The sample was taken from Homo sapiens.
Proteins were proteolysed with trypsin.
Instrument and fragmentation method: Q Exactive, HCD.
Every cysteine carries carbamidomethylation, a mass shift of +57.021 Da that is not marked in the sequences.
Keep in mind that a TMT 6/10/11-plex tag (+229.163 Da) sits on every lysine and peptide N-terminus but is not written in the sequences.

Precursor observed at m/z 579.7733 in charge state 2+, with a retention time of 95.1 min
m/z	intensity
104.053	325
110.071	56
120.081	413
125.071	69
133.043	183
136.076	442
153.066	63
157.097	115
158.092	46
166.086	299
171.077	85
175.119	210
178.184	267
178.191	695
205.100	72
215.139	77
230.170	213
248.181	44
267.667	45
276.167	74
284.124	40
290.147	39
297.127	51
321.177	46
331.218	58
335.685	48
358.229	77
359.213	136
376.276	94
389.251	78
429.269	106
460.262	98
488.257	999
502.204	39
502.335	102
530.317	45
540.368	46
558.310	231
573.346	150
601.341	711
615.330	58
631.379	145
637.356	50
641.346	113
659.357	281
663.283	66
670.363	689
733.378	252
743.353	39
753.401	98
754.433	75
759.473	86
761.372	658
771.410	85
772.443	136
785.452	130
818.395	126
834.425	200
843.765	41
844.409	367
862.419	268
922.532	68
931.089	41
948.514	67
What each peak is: 166.086: y1; 297.127: y2; 359.213: b1; 488.257: b2; 601.341: b3; 761.372: b4; 862.419: b5; 844.409: b5-H2O; 331.218: a1; 460.262: a2; 573.346: a3; 733.378: a4; 834.425: a5; 104.053: immonium M; 120.081: immonium F; 133.043: immonium C(cam); 230.170: intact tag
Assignment: EELCTMF
Posterior probability: 98%
Modified residues: only the fixed ones
Chemical formula: C47[13C]4H80N9[15N]O16S2
Precursor mass error: +1.8 ppm
Bonds covered: 6 of 6
From protein: Apolipoprotein B-100 (APOB, P04114)
Species: Homo sapiens
Neutral mass: 1157.532 Da
Order taken from the database: none